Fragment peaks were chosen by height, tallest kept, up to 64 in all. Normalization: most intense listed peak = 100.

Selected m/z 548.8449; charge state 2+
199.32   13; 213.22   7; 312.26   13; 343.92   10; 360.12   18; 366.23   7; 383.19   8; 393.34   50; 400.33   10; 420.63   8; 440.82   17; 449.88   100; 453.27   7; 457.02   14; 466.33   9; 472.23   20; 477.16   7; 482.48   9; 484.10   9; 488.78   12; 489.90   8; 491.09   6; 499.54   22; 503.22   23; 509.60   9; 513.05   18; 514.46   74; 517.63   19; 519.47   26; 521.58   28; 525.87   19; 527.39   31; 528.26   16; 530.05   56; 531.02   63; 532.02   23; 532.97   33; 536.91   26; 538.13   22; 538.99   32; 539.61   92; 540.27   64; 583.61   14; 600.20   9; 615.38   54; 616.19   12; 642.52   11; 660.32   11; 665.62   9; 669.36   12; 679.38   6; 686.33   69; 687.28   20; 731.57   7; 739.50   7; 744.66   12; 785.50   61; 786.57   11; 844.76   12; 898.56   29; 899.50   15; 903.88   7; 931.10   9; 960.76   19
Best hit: VVIVATGGKPR
Assignment confidence: secure, 99%
Modified residues: none | Elemental formula: C49H89N15O13 | Monoisotopic mass: 1095.6764 Da | Intensity explained: 45% | Bonds covered: 7 of 10 | Neutral mass: 1095.675 Da | Order not fixed by the main ion series: K9-R11
Peak assignments:
400.33 → y3+
514.46 → y5+
615.38 → y6+
686.33 → y7+
343.92 → y7++
785.50 → y8+
898.56 → y9+
449.88 → y9++
499.54 → y10++
312.26 → b3+
482.48 → b5+
679.38 → b8-H2O+
393.34 → b4-H2O+ or y8++
539.61 → prec-H2O++
616.19 → y6+ 13C
687.28 → y7+ 13C
786.57 → y8+ 13C
899.50 → y9+ 13C

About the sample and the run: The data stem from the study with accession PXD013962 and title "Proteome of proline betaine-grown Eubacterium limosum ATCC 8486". This sample is of Eubacterium limosum origin. The study asks which enzymes let the human gut acetogen Eubacterium limosum demethylate proline betaine to N-methyl proline. Cells grown on defined medium with proline betaine were profiled by proteomics, and the proteomes were compared with lactate-grown cells to find the proline betaine:tetrahydrofolate methyltransferase system. Peptides were generated by digestion with trypsin. Instrument used: Orbitrap Fusion. Expect fragment mass errors of up to 0.5 m/z.